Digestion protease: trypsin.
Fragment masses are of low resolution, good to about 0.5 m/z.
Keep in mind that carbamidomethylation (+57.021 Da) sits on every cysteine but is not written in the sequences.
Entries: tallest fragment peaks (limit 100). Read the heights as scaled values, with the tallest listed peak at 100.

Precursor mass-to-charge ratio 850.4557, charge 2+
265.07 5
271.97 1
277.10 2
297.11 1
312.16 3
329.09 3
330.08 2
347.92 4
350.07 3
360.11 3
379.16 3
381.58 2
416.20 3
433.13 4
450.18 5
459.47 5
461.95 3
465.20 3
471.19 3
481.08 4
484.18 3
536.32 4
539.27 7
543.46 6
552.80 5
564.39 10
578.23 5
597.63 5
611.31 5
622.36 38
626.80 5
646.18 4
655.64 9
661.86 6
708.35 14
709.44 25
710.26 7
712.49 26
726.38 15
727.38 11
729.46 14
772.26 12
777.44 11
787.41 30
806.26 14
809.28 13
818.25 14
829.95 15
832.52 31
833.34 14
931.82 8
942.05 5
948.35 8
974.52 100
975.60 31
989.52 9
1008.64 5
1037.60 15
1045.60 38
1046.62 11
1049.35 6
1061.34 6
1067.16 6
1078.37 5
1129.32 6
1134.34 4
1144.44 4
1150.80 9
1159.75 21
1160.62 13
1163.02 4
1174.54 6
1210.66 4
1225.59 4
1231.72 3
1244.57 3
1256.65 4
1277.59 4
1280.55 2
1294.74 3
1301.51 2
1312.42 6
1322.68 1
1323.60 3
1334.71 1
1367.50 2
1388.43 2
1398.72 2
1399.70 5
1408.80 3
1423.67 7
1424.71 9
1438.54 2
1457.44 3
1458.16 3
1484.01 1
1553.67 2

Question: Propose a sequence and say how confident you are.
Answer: YITYNAPAAISFLQK (99%)

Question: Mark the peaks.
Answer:
m/z 277.10: b2
m/z 360.11: b3-18
m/z 622.36: y5
m/z 661.86: y12^2
m/z 708.35: b6-18
m/z 709.44: b6-17
m/z 710.26: b6-17 iso1
m/z 712.49: y13^2
m/z 726.38: b6
m/z 948.35: b9-17
m/z 974.52: y9
m/z 975.60: y9 iso1
m/z 1045.60: y10
m/z 1046.62: y10 iso1
m/z 1159.75: y11
m/z 1160.62: y11 iso1
m/z 1294.74: b12-18
m/z 1322.68: y12
m/z 1408.80: b13-17
m/z 1423.67: y13
m/z 1553.67: b14

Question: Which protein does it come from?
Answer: Integrator complex subunit 1 (INTS1, Q8N201), residues 1966 to 1980.